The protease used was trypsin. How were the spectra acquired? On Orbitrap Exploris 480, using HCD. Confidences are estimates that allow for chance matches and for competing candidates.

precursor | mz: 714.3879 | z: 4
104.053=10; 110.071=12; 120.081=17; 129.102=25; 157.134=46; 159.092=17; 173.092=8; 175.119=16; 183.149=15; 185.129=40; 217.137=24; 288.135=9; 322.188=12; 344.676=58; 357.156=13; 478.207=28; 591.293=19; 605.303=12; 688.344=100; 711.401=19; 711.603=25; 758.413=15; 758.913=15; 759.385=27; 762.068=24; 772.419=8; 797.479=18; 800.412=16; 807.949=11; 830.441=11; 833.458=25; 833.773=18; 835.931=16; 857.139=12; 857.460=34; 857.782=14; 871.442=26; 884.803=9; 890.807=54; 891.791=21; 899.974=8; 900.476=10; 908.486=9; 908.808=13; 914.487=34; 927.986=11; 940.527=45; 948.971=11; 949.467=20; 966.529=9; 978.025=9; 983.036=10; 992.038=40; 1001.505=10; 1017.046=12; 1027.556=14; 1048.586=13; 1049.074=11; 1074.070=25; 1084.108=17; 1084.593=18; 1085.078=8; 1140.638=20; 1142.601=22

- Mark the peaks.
  688.344 [y6], 344.676 [y6++], 890.807 [y24+++], 157.134 [a2], 992.038 [b18++], 185.129 [b2], 914.487 [y25+++], 478.207 [y4], 759.385 [y7], 1074.070 [y19++], 762.068 [y20+++], 1142.601 [y20++], 591.293 [y5], 120.081 [immonium F], 1084.108 [b20++], 175.119 [y1], 1048.586 [b19++], 1017.046 [y18++], 110.071 [immonium H], 1001.505 [y9], 983.036 [b18-H2O++], 966.529 [y17++], 173.092 [internal AT]

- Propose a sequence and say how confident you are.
  * LATATIHNTTAVKRLFDEIAPLCAER, firm

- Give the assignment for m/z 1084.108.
  The annotation at m/z 1084.108 is b20++, which stands for the first 20 residues (LATATIHNTTAVKRLFDEIA), charge 2+.